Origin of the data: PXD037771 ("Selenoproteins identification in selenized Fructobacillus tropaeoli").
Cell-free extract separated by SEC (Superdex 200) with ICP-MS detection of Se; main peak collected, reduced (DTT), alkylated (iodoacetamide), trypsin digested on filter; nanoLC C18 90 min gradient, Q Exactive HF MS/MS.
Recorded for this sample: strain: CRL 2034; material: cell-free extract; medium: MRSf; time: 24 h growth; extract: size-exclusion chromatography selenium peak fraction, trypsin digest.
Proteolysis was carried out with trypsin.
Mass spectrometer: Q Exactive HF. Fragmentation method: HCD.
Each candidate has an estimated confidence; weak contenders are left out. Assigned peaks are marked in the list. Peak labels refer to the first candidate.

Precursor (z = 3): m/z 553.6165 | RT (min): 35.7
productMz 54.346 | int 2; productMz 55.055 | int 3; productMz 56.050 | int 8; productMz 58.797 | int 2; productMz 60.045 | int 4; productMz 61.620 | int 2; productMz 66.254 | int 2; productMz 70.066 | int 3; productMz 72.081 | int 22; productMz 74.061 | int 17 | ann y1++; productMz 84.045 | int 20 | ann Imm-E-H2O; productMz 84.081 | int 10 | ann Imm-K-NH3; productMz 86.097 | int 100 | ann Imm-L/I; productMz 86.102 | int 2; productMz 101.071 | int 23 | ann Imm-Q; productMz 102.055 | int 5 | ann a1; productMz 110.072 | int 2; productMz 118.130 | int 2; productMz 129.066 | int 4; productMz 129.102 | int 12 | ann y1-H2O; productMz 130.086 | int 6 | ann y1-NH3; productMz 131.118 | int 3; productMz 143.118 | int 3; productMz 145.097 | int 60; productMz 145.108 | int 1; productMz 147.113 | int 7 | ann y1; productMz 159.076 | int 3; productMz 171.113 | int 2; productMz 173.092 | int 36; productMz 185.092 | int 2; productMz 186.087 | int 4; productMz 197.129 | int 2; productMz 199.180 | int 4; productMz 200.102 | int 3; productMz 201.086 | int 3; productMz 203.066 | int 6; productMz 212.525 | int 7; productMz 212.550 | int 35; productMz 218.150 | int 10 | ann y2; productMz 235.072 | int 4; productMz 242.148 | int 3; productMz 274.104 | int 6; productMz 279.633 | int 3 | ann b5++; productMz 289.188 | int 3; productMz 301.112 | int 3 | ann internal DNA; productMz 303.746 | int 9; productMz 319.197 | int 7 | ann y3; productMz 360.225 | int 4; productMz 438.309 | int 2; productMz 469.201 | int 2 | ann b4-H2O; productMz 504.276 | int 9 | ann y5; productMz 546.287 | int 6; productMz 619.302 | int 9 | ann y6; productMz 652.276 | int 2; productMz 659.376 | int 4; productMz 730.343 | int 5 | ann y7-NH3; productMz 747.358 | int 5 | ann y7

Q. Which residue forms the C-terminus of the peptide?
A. It is lysine (K).

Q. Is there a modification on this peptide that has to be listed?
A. Negative.

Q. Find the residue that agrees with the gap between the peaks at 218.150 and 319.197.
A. The gap is 101.047, which matches threonine (T), residue mass 101.048.

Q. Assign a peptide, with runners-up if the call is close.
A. EKDNAQLLQDGQTAK (confidence 0.99)
Likely co-fragmented peptide: TASDAIDAAAAK (2+, m/z 552.78): b2 173.092, y3 289.188, y4 360.225, y6 546.287, y7 659.376